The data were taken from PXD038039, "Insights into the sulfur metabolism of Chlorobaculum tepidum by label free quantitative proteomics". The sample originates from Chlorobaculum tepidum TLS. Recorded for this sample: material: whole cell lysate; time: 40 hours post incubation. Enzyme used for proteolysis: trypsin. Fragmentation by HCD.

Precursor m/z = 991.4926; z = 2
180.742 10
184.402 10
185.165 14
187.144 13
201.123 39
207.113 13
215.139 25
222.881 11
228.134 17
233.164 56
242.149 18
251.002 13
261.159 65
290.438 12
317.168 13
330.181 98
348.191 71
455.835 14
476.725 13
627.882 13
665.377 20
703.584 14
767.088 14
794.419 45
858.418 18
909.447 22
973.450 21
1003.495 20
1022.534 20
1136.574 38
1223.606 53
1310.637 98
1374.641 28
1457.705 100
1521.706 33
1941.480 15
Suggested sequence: FLSIFSSNLDEFFM[+15.9949]IR
Chance of being right: 0.90
PTMs: oxidation on M14
Molecular formula: C93H136N20O26S
Precursor error: +2.6 ppm
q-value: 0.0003
Species: Chlorobaculum tepidum
Neutral mass: 1980.971 Da
Residues whose order the peaks leave open: F1-L2, S6-L9, E11-R16
Interpreted peaks: y12-CH4SO (1457.71) | y11-CH4SO (1310.64) | b3-H2O (330.18) | b3 (348.19) | b2 (261.16) | a2 (233.16) | y10-CH4SO (1223.61) | y6-CH4SO (794.42) | y9-CH4SO (1136.57) | y12 (1521.71) | y11 (1374.64) | y15-NH3²⁺ (909.45) | y7 (973.45) | y5-CH4SO (665.38) | y8-CH4SO (1022.53) | y6 (858.42)